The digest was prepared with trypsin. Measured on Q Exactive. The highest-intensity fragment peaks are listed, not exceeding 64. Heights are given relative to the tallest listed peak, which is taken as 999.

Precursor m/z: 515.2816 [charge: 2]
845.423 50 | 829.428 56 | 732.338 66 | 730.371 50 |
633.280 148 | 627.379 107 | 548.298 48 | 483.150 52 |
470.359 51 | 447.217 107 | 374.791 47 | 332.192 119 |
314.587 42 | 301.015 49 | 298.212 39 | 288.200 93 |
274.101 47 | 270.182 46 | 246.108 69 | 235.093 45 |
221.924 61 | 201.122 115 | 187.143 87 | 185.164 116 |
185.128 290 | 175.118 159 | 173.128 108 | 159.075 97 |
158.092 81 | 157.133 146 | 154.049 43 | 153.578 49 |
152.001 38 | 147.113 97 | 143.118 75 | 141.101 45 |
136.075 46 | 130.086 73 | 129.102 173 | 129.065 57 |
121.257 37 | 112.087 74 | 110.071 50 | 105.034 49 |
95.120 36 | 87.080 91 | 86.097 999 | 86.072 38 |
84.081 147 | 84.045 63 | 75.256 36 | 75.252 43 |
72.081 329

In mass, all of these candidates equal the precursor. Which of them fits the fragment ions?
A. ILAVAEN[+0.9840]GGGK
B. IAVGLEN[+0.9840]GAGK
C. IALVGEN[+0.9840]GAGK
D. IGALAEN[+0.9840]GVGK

Candidate C. Count of matched b and y ions: 4 for A, 5 for B, 8 for C and 1 for D.

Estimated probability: 98%
Peak assignments: 147.11 (y1 +K), 332.19 (y4 +GAG), 447.22 (y5 +N[+0.9840]), 633.28 (y7 +GE), 732.34 (y8 +V), 845.42 (y9 +L), 185.13 (b2 +IA), 298.21 (b3 +L), 129.10 (y1-H2O), 130.09 (y1-NH3), 157.13 (a2), 129.07 (internal GA), 270.18 (internal LVG), 72.08 (Imm-V), 84.05 (Imm-E-H2O), 84.08 (Imm-K-NH3), 86.10 (Imm-L/I)